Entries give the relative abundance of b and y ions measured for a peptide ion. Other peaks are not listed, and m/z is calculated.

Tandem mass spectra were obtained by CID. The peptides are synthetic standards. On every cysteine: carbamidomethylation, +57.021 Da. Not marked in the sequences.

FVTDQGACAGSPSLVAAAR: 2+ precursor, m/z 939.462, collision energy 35
317.193 5 y3
348.192 1 b3
388.230 20 y4
436.253 1 y9²⁺
463.219 3 b4
487.299 13 y5
500.283 1 y11²⁺
580.298 1 y12²⁺
591.277 7 b5
600.383 5 y6
644.327 1 y14²⁺
648.299 4 b6
687.415 4 y7
708.357 12 y15²⁺
719.336 14 b7
765.870 8 y16²⁺
784.468 100 y8
816.394 28 y17²⁺
865.928 1 y18²⁺
871.500 28 y9
879.367 13 b8
928.521 74 y10
950.404 8 b9
999.558 36 y11
1007.425 10 b10
1094.457 32 b11
1159.589 47 y12
1191.510 1 b12
1230.626 13 y13
1278.542 2 b13
1287.647 30 y14
1391.626 5 b14
1415.706 5 y15
1490.694 13 b15
1530.733 2 y16
1561.732 6 b16
1631.781 1 y17
1632.769 5 b17
1703.806 4 b18
1730.849 1 y18

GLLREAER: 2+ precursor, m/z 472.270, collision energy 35
171.113 6 b2
175.119 60 y1
284.197 3 b3
285.174 1 b5²⁺
304.162 18 y2
320.692 1 b6²⁺
330.675 4 y5²⁺
375.199 31 y3
385.214 1 b7²⁺
387.217 8 y6²⁺
440.298 13 b4
443.759 6 y7²⁺
504.241 31 y4
569.341 23 b5
640.378 18 b6
660.342 1 y5
769.420 100 b7
773.426 1 y6

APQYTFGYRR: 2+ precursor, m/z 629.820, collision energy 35
175.119 1 y1
297.156 9 b3
331.220 4 y2
349.690 3 y5²⁺
400.214 5 y6²⁺
460.219 15 b4
481.746 41 y7²⁺
494.283 4 y3
542.764 16 b9²⁺
545.775 49 y8²⁺
551.305 23 y4
561.267 11 b5
594.301 100 y9²⁺
698.373 20 y5
708.335 6 b6
765.357 6 b7
799.421 22 y6
928.420 8 b8
962.484 28 y7
1084.521 66 b9
1090.543 8 y8
1187.596 1 y9

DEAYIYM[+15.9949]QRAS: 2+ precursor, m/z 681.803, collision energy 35
245.077 12 b2
316.114 29 b3
333.188 8 y3
386.176 1 y6²⁺
461.247 20 y4
479.177 36 b4
524.250 9 y8²⁺
559.769 24 y9²⁺
592.261 41 b5
593.763 56 b9²⁺
608.282 25 y5
624.290 4 y10²⁺
629.282 98 b10²⁺
755.325 16 b6
771.345 100 y6
884.429 58 y7
902.360 14 b7
1030.419 10 b8
1047.493 21 y8
1118.530 5 y9
1186.520 7 b9
1247.573 1 y10
1257.557 1 b10

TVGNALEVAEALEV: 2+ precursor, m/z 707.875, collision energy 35
201.123 1 b2
247.129 21 y2
258.145 1 b3
360.213 11 y3
372.188 2 b4
431.250 20 y4
443.225 24 b5
556.309 20 b6
560.293 34 y5
631.330 70 y6
685.352 60 b7
730.398 29 y7
784.420 72 b8
855.457 53 b9
859.441 22 y8
972.525 7 y9
984.500 65 b10
1043.562 2 y10
1055.537 48 b11
1157.605 1 y11
1168.621 100 b12
1214.626 1 y12
1297.663 16 b13

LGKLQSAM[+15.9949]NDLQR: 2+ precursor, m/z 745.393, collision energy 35
299.208 17 b3
303.178 9 y2
314.195 1 b6²⁺
412.292 53 b4
416.262 47 y3
423.231 1 b8²⁺
432.206 1 y7²⁺
475.722 8 y8²⁺
480.253 2 b9²⁺
531.289 15 y4
537.766 1 b10²⁺
539.751 2 y9²⁺
540.350 42 b5
594.308 2 b11²⁺
596.293 3 y10²⁺
627.382 16 b6
645.331 19 y5
658.337 4 b12²⁺
660.340 34 y11²⁺
688.851 19 y12²⁺
698.420 18 b7
792.367 22 y6
845.455 7 b8
863.404 39 y7
950.436 100 y8
959.498 7 b9
1074.525 31 b10
1078.495 69 y9
1187.609 6 b11
1191.579 46 y10
1315.667 13 b12
1319.674 1 y11
1376.695 1 y12

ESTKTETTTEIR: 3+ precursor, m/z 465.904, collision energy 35
175.119 6 y1
209.126 1 y3²⁺
217.082 2 b2
259.650 32 y4²⁺
288.203 35 y2
310.174 41 y5²⁺
338.661 1 b6²⁺
389.185 2 b7²⁺
417.246 59 y3
425.219 1 y7²⁺
439.709 72 b8²⁺
446.225 2 b4
475.743 5 y8²⁺
490.233 2 b9²⁺
518.293 100 y4
539.791 8 y9²⁺
547.272 1 b5
554.754 4 b10²⁺
590.314 12 y10²⁺
611.296 1 b11²⁺
619.341 38 y5
633.830 2 y11²⁺
676.315 1 b6
720.389 16 y6
777.362 1 b7
849.431 1 y7
878.410 1 b8
1108.500 1 b10

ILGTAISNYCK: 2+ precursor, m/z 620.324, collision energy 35
227.175 16 b2
284.197 6 b3
307.143 8 y2
336.145 1 y5²⁺
385.245 8 b4
392.687 4 y6²⁺
428.205 12 y7²⁺
456.282 22 b5
470.207 9 y3
507.240 16 y9²⁺
563.782 10 y10²⁺
569.366 22 b6
584.250 18 y4
656.398 6 b7
671.282 60 y5
770.441 3 b8
784.366 55 y6
855.403 32 y7
933.504 3 b9
956.451 13 y8
1013.472 100 y9
1093.535 5 b10
1126.556 5 y10

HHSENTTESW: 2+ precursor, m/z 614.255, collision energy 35
205.097 24 y1
275.125 9 b2
292.129 63 y2
303.125 1 b5²⁺
353.649 1 b6²⁺
362.157 1 b3
404.173 4 b7²⁺
421.172 6 y3
468.694 20 b8²⁺
491.200 8 b4
512.210 79 b9²⁺
522.219 9 y4
605.243 79 b5
623.267 2 y5
706.290 16 b6
737.310 4 y6
807.338 18 b7
866.353 1 y7
936.381 100 b8
953.385 5 y8
1023.413 45 b9
1090.444 1 y9

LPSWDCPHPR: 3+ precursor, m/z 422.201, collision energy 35
136.589 1 y2²⁺
175.119 1 y1
205.119 3 y3²⁺
211.144 12 b2
253.645 1 y4²⁺
272.172 6 y2
298.176 1 b3
333.661 16 y5²⁺
391.174 8 y6²⁺
409.231 2 y3
484.214 10 y7²⁺
484.255 10 b4
497.216 2 b8²⁺
506.283 4 y4
527.730 100 y8²⁺
545.742 1 b9²⁺
576.256 75 y9²⁺
599.282 6 b5
666.314 2 y5
759.313 1 b6
781.341 3 y6
967.420 1 y7
1054.452 1 y8

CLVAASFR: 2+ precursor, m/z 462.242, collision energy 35
175.119 1 y1
274.122 42 b2
276.150 1 y5²⁺
322.187 4 y2
325.685 3 y6²⁺
373.190 54 b3
382.227 1 y7²⁺
409.219 17 y3
444.228 14 b4
480.257 26 y4
515.265 6 b5
551.294 83 y5
602.297 2 b6
650.362 100 y6
749.365 1 b7
763.446 1 y7

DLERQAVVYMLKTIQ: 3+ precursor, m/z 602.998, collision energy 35
229.118 1 b2
245.155 1 y4²⁺
260.160 1 y2
321.664 1 b5²⁺
357.182 2 b6²⁺
358.161 1 b3
361.208 1 y3
367.217 2 y6²⁺
406.717 9 b7²⁺
448.749 10 y7²⁺
456.251 21 b8²⁺
489.303 15 y4
498.283 5 y8²⁺
514.262 1 b4
537.783 20 b9²⁺
583.336 1 y10²⁺
603.303 1 b10²⁺
642.321 1 b5
647.365 1 y11²⁺
659.845 18 b11²⁺
713.358 3 b6
723.892 2 b12²⁺
725.416 1 y12²⁺
733.428 15 y6
774.416 6 b13²⁺
789.937 1 y13²⁺
812.426 11 b7
830.958 100 b14²⁺
846.479 1 y14²⁺
896.491 14 y7
911.495 13 b8
995.559 4 y8
1074.558 3 b9
1094.628 1 y9
1165.665 1 y10
1205.598 1 b10
1318.682 1 b11